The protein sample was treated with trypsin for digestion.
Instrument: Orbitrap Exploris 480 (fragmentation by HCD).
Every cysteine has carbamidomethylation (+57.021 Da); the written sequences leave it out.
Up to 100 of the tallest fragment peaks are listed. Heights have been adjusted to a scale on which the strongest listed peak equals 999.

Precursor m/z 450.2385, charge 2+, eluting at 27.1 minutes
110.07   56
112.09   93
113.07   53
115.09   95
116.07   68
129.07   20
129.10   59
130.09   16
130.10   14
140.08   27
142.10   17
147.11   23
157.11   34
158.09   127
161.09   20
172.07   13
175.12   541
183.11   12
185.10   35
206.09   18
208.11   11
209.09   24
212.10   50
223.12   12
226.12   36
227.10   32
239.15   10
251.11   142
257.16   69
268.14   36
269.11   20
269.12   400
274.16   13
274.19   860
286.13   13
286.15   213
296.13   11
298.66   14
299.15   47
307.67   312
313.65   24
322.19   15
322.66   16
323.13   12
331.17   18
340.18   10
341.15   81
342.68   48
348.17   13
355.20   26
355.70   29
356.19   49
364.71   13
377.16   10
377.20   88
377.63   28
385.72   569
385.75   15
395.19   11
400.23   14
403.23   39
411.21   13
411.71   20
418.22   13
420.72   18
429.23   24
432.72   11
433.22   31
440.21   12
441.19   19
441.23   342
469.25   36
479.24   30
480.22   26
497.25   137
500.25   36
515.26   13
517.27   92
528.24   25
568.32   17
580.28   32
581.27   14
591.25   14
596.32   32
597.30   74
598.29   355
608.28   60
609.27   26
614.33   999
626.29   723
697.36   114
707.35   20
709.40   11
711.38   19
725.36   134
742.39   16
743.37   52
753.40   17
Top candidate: ERPNEVR (very high)
PTMs: none | Formula: C36H62N14O13 | Calculated mass: 898.4621 Da | Precursor error: +0.4 ppm | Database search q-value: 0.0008 | Order not fixed by the main ion series: none
Ion assignments:
175.12: y1
274.19: y2
403.23: y3
517.27: y4
614.33: y5
307.67: y5++
385.72: y6++
286.15: b2
497.25: b4
626.29: b5
313.65: b5++
725.36: b6
157.11: y1-H2O
158.09: y1-NH3
257.16: y2-NH3
500.25: y4-NH3
596.32: y5-H2O
597.30: y5-NH3
298.66: y5-H2O++
299.15: y5-NH3++
753.40: y6-NH3
377.20: y6-NH3++
268.14: b2-H2O
269.12: b2-NH3
479.24: b4-H2O
480.22: b4-NH3
608.28: b5-H2O
609.27: b5-NH3
707.35: b6-H2O
355.20: a3
469.25: a4
598.29: a5
697.36: a6
441.23: p-H2O++
212.10: internal-PN
323.13: internal-PNE-H2O
341.15: internal-PNE
440.21: internal-PNEV
112.09: Imm-R-NH3